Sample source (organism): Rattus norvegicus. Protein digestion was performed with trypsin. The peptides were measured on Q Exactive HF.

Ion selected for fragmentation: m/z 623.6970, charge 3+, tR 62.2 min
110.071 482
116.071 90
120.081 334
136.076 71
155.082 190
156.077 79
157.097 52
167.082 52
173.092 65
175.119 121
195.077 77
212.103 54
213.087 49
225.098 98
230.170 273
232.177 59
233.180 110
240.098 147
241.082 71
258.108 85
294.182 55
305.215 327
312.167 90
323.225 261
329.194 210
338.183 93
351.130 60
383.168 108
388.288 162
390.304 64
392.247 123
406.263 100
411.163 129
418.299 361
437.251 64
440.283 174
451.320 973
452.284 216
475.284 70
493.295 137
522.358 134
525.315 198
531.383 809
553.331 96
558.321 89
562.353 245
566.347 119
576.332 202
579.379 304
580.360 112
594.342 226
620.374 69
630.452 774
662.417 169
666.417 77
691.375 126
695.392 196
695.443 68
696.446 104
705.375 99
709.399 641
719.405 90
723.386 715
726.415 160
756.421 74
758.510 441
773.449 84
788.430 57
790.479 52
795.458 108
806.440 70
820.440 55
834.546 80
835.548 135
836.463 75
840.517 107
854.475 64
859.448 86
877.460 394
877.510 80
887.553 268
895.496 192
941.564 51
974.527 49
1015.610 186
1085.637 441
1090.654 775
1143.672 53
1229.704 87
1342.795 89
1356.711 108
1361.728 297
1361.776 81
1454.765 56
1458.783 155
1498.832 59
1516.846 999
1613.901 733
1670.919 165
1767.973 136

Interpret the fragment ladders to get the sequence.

The neutral mass calculated from the precursor m/z 623.6970 and charge 3+ is 1868.069 Da.

y ions in order from the C-terminus, measured from water plus a proton (19.018):
y1 451.320: +432.302 = K(+304.21)
y2 579.379: +128.059 = Q
y3 726.415: +147.036 = M(+15.99)
y4 854.475: +128.060 = Q
Delta mass, final y ion to intact peptide (MH+): 1014.60 = a gap, not read here

b ions read from the N-terminal end; the starting point is a proton (1.007):
b1 418.299: +417.292 = L/I with the terminal +304.21
b2 531.383: +113.084 = L/I
b3 630.452: +99.069 = V
b4 758.510: +128.058 = Q
b5 887.553: +129.043 = E
b6 1015.610: +128.057 = Q
b7 1143.672: +128.062 = Q
From the final b ion to the whole peptide (MH+ minus water): 707.39 = a gap, not read here

Record: peptide [TMTpro]-LLVQEQQM[Oxidation]QK[TMTpro], matched; mass 1868.069 Da, calculated. The mass differences alone cannot distinguish L from I.

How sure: 99%
Interpreted peaks: 451.320 y1, 579.379 y2, 726.415 y3, 854.475 y4, 418.299 b1, 531.383 b2, 630.452 b3, 758.510 b4, 887.553 b5, 1015.610 b6, 1143.672 b7, 562.353 y2-NH3, 662.417 y3-CH4SO, 790.479 y4-CH4SO, 836.463 y4-H2O, 390.304 a1, 305.215 whole tag